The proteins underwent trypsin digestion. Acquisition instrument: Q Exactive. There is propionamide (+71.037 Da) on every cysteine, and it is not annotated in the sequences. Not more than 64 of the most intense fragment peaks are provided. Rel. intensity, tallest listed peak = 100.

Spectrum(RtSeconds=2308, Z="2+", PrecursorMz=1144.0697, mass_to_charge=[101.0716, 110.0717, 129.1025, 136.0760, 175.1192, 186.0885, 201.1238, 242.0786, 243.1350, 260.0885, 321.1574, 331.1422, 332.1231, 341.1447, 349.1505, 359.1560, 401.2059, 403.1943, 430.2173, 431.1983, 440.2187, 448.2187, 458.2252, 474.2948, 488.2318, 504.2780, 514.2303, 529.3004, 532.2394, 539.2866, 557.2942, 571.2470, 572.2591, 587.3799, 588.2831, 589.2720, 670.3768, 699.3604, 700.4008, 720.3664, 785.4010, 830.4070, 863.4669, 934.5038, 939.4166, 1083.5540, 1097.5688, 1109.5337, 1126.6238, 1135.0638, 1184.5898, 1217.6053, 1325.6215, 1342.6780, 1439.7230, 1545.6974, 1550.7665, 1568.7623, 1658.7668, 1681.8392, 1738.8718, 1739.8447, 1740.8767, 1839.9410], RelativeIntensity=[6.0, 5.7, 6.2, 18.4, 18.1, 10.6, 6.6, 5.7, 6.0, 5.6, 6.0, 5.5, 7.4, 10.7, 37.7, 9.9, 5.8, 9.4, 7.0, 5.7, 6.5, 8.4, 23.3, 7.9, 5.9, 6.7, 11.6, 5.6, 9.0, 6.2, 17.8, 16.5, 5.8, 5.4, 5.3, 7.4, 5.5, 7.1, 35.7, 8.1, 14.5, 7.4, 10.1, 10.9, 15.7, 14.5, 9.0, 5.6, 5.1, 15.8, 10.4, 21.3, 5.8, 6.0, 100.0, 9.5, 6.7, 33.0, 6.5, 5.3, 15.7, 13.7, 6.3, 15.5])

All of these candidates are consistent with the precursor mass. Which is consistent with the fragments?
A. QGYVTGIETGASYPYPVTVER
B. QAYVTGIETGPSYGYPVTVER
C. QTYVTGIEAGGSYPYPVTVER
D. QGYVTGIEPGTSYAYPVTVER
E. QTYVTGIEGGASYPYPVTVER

The answer is QGYVTGIEPGTSYAYPVTVER, option D.

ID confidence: confident, 99%
Matched peaks: y13+ = 1439.7230, b3+ = 349.1505, y6+ = 700.4008, y14+ = 1568.7623, Imm-Y = 136.0760, y1+ = 175.1192, precursor-H2O++ = 1135.0638, y16+ = 1738.8718, y17+ = 1839.9410, y8+ = 934.5038, b2+ = 186.0885, y10+ = 1184.5898, y7+ = 863.4669, y9+ = 1097.5688, b5-NH3+ = 532.2394, b4+ = 448.2187, y13++ = 720.3664, b3-NH3+ = 332.1231, b8-H2O+ = 830.4070, b6-NH3+ = 589.2720, y4+ = 504.2780, y14-H2O+ = 1550.7665, VT internal = 201.1238, y12+ = 1342.6780, IE internal = 243.1350, a1+ = 101.0716, a3+ = 321.1574, TGIE internal = 401.2059, b4-NH3+ = 431.1983, b3-H2O+ = 331.1422, y15+ = 1681.8392, b6-H2O+ = 588.2831